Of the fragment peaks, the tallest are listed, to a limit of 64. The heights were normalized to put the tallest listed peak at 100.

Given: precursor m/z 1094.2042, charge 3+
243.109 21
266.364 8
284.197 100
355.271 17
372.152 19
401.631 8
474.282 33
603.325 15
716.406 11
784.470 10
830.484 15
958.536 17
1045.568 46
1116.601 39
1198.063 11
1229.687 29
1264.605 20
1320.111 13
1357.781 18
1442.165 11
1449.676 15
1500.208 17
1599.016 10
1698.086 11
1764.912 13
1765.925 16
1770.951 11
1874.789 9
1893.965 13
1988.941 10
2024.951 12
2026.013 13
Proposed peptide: VLAVNQENEQMMEDYEKLASELLEWIR
Reliability: probable
PTMs: none; Bonds covered: 12 of 26; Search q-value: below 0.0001; Protein's organism: Dicentrarchus labrax; Order not fixed by the main ion series: V1-A3, N5-M12, D14-E16, E21-L22, W25-R27
Fragment annotation:
m/z 284.197: b3
m/z 1045.568: y8
m/z 1116.601: y9
m/z 474.282: y3
m/z 1229.687: y10
m/z 243.109: int(NQ)
m/z 372.152: int(NQE)
m/z 1357.781: y11
m/z 958.536: y7
m/z 1765.925: y14 iso1
m/z 1449.676: y23(2+)
m/z 603.325: y4
m/z 1764.912: y14
m/z 1320.111: y21-NH3(2+)
m/z 1893.965: y15
m/z 716.406: y5
m/z 1198.063: y19-H2O(2+)

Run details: This sample is of Dicentrarchus labrax origin. Conditions of this sample: material: liver; time: 85 days of feeding. Peptides were generated by digestion with trypsin. The data come from Q Exactive.